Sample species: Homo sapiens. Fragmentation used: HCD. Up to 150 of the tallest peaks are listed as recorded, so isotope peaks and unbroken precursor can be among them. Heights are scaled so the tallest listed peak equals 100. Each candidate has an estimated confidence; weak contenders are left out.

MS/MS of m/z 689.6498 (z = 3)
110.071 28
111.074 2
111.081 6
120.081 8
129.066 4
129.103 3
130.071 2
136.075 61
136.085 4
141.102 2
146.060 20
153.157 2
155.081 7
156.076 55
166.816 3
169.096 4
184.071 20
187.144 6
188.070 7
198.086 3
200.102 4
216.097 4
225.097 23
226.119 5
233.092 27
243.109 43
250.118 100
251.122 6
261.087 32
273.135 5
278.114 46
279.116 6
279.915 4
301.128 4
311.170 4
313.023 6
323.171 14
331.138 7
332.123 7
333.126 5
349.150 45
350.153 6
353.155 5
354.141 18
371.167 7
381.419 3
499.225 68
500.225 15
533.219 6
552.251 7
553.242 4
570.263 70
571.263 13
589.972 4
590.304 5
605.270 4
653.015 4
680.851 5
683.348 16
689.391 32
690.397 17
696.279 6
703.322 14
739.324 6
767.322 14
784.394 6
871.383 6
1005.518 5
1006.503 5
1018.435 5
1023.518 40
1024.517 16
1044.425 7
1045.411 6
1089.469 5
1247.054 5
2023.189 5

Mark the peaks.
156.076	y1
243.109	y2
371.167	y3
499.225	y5
250.118	y5++
570.263	y6
683.348	y7
784.394	y8
1023.518	y11
278.114	b2
349.150	b3
1044.425	b8
225.097	y2-H2O
353.155	y3-H2O
354.141	y3-NH3
552.251	y6-H2O
553.242	y6-NH3
1005.518	y11-H2O
1006.503	y11-NH3
261.087	b2-NH3
331.138	b3-H2O
332.123	b3-NH3
129.066	internal-AG
141.102	internal-PA-CO
169.096	internal-PA
198.086	internal-QS-H2O
200.102	internal-AQ
216.097	internal-QS
273.135	internal-HY-CO
301.128	internal-HY
533.219	internal-FTM[+15.9949]H
110.071	imm H
120.081	imm F
136.075	imm Y
111.074	imm H iso1
279.116	b2 iso1
350.153	b3 iso1
500.225	y5 iso1
571.263	y6 iso1
1024.517	y11 iso1

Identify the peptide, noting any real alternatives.
  NYAFTM[+15.9949]HYPAATLAGAQSH, confident